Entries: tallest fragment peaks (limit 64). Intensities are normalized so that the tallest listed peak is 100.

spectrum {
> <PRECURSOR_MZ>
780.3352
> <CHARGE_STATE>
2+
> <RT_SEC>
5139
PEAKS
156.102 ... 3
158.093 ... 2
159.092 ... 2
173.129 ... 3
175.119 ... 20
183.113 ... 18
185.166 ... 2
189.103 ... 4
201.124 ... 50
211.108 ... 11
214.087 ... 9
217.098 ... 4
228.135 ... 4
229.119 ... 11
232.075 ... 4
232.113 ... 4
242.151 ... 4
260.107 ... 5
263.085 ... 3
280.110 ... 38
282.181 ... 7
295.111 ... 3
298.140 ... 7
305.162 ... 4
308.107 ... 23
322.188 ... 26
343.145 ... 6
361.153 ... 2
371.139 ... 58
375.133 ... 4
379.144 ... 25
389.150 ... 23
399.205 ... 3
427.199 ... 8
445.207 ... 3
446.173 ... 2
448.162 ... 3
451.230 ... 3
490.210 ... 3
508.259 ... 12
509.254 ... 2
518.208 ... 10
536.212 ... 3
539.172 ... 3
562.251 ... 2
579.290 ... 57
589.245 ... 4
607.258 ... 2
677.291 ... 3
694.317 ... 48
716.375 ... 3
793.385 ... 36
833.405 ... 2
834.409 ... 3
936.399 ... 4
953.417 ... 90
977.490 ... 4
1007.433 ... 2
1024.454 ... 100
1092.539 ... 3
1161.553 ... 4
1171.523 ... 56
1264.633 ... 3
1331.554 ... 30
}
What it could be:
  EVC[Carbamidomethyl]FAC[Carbamidomethyl]VDAGEFR, 0.99
Mass error: +0.9 ppm
Backbone bonds with an ion: 10 of 12
Taxon: Bombyx mori
Ion assignments:
| m/z | ion |
|---|---|
| 158.093 | y1-NH3 |
| 175.119 | y1 |
| 201.124 | a2 |
| 211.108 | b2-H2O |
| 229.119 | b2 |
| 232.075 | int AC[Carbamidomethyl] |
| 232.113 | int VC[Carbamidomethyl]-CO |
| 260.107 | int VC[Carbamidomethyl] |
| 280.110 | int C[Carbamidomethyl]F-CO |
| 305.162 | y2-NH3 |
| 308.107 | int C[Carbamidomethyl]F |
| 322.188 | y2 |
| 361.153 | a3 |
| 371.139 | b3-H2O |
| 375.133 | int C[Carbamidomethyl]VD |
| 379.144 | int C[Carbamidomethyl]FA |
| 389.150 | b3 |
| 446.173 | int AC[Carbamidomethyl]VD |
| 451.230 | y3 |
| 518.208 | b4-H2O |
| 539.172 | int C[Carbamidomethyl]FAC[Carbamidomethyl] |
| 579.290 | y5 |
| 589.245 | b5-H2O |
| 607.258 | b5 |
| 677.291 | y6-NH3 |
| 694.317 | y6 |
| 793.385 | y7 |
| 953.417 | y8 |
| 1007.433 | y9-NH3 |
| 1024.454 | y9 |
| 1171.523 | y10 |
| 1331.554 | y11 |

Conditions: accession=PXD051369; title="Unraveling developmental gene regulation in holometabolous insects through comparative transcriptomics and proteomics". The sample was taken from Bombyx mori. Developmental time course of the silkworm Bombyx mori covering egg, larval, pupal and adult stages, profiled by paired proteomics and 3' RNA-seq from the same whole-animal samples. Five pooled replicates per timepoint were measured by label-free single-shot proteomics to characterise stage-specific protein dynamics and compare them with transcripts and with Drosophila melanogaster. Sample conditions: material: whole animal; time: egg, freshly laid (white); stage: egg. For digestion, trypsin was used. Instrument used: Orbitrap Exploris 480. Fragmentation used: HCD.